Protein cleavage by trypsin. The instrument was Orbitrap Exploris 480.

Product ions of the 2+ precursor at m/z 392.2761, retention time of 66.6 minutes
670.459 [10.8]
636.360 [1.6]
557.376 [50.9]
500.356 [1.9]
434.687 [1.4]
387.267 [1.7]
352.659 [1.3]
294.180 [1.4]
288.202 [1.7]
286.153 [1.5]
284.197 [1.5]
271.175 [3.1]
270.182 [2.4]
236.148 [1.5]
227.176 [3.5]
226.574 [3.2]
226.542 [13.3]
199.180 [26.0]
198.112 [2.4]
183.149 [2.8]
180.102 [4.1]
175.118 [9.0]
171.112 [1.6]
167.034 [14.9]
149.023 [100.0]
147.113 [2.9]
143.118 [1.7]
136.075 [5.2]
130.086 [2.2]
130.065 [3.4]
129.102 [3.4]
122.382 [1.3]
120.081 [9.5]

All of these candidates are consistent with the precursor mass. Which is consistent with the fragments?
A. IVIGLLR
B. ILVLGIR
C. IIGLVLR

C. Ion types: b and y; matched: 3 for A, 5 for B and 8 for C.

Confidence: 99%
Ions assigned: 557.376 is y(5)+, 199.180 is a(2)+, 670.459 is y(6)+, 175.118 is y(1)+, 227.176 is b(2)+, 271.175 is y(2)-NH3+, 270.182 is GLV internal, 500.356 is y(4)+, 288.202 is y(2)+, 387.267 is y(3)+, 284.197 is b(3)+